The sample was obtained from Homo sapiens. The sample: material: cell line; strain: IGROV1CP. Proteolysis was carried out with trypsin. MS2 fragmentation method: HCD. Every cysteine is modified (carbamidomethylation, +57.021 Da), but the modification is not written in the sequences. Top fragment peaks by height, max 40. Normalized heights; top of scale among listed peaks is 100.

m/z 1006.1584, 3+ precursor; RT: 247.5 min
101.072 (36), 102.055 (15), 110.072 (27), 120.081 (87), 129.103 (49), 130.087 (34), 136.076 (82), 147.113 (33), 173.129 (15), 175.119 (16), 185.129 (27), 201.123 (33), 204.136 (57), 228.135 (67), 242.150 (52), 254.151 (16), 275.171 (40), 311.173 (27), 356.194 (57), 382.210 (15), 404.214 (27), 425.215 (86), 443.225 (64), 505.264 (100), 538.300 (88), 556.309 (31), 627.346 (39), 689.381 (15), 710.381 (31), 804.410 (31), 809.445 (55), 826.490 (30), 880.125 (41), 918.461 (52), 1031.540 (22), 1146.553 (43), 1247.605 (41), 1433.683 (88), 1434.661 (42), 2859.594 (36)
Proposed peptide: (carb)-ALQSLATVFSSSGYQGETDLNDAITEAGK
Certainty: 0.99
Lower-ranked matches: -
Mods: carbamylation on the N-terminus | Theoretical neutral mass: 3015.4309 Da | Backbone bonds with an ion: 17 of 28 | Species: Homo sapiens | Observed mass: 3015.453 Da | Residues whose order the peaks leave open: A1-L2, T7-Q15, G16-E17, A23-I24
Annotated peaks: 505.264 -> y5, 538.300 -> b5-H2O, 1433.683 -> y14, 120.081 -> imm. F, 425.215 -> b4-H2O, 136.076 -> imm. Y, 228.135 -> b2, 443.225 -> b4, 356.194 -> b3, 204.136 -> y2, 809.445 -> b8-H2O, 918.461 -> y9, 242.150 -> LQ internal, 129.103 -> y1-H2O, 1146.553 -> y11, 1247.605 -> y12, 275.171 -> y3, 627.346 -> b6, 101.072 -> imm. Q, 130.087 -> y1-NH3, 201.123 -> SL internal, 147.113 -> y1, 804.410 -> y8, 710.381 -> b7-H2O, 556.309 -> b5, 185.129 -> LA internal, 404.214 -> y4, 1031.540 -> y10, 102.055 -> imm. E, 689.381 -> y7, 173.129 -> SL-CO internal